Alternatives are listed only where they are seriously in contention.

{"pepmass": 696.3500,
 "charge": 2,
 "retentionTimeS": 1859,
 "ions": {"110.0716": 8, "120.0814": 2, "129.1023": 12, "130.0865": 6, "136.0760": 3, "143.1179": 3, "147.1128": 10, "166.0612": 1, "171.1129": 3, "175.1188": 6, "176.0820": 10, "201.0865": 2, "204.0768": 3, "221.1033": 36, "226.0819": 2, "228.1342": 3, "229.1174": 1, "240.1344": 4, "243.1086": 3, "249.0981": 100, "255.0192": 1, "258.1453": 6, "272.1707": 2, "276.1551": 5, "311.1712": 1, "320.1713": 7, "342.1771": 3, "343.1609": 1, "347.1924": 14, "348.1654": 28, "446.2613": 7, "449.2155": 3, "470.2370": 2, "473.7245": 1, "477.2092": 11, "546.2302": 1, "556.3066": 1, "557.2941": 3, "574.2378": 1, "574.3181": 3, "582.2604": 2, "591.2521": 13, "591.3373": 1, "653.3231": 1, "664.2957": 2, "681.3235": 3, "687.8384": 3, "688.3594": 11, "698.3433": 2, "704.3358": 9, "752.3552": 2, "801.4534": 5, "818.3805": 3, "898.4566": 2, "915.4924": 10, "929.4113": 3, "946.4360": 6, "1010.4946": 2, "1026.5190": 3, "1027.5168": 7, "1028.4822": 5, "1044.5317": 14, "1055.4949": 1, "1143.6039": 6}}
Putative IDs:
1) [-17.0265]-QHVENLNQVAEK [confident]
PTMs: cyclisation to pyroglutamate on the N-terminus | Molecular formula: C59H94N18O21 | Monoisotopic mass: 1390.6841 Da | Mass error: +1.0 ppm | Matched intensity: 86% | Backbone bonds with an ion: 10 of 11 | Species: Homo sapiens | Measured neutral mass: 1390.685 Da | Residues the ladder does not order: Q1-H2
Peak annotations: 110.0716 H immonium; 129.1023 y1-H2O; 130.0865 y1-NH3; 143.1179 internal VA-CO; 147.1128 y1; 171.1129 internal VA; 201.0865 internal AE; 221.1033 a2; 228.1342 internal NL; 229.1174 internal VE; 243.1086 internal NQ; 249.0981 b2; 258.1453 y2-H2O; 276.1551 y2; 320.1713 a3; 342.1771 internal NLN; 343.1609 internal VEN; 347.1924 y3; 348.1654 b3; 446.2613 y4; 449.2155 a4; 470.2370 internal NLNQ; 473.7245 b8++; 477.2092 b4; 556.3066 y5-H2O; 557.2941 y5-NH3; 574.3181 y5; 591.2521 b5; 687.8384 p-NH3++; 688.3594 y6; 704.3358 b6; 801.4534 y7; 818.3805 b7; 898.4566 y8-NH3; 915.4924 y8; 929.4113 b8-NH3; 946.4360 b8; 1026.5190 y9-H2O; 1028.4822 b9-NH3; 1044.5317 y9; 1143.6039 y10

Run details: Material from Homo sapiens was analysed. Protein digestion was performed with trypsin. The fragmentation method was HCD.